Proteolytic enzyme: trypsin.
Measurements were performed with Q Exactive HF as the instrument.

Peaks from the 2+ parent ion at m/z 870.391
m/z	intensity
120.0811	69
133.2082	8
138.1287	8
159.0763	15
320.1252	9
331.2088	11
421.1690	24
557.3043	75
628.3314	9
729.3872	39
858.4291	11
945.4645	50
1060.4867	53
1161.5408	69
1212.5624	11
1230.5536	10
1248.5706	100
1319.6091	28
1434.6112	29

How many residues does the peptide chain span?
17 residues in total.

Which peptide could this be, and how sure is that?
TGFDASTDSETAPEGVR (very strong, 99%)

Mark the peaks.
y12 (1248.5706), y5 (557.3043), immonium F (120.0811), y11 (1161.5408), y10 (1060.4867), y9 (945.4645), y7 (729.3872), y13 (1319.6091), b4 (421.1690), b2 (159.0763), y3 (331.2088), y8 (858.4291), y12-18 (1230.5536), internal-GFD (320.1252)

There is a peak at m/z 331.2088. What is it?
m/z 331.2088 corresponds to y3, i.e. the last 3 residues (GVR), charge 1+.

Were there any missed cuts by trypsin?
None.

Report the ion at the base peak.
m/z 1248.5706 is assigned as y12, that is, the last 12 residues (STDSETAPEGVR), charge 1+.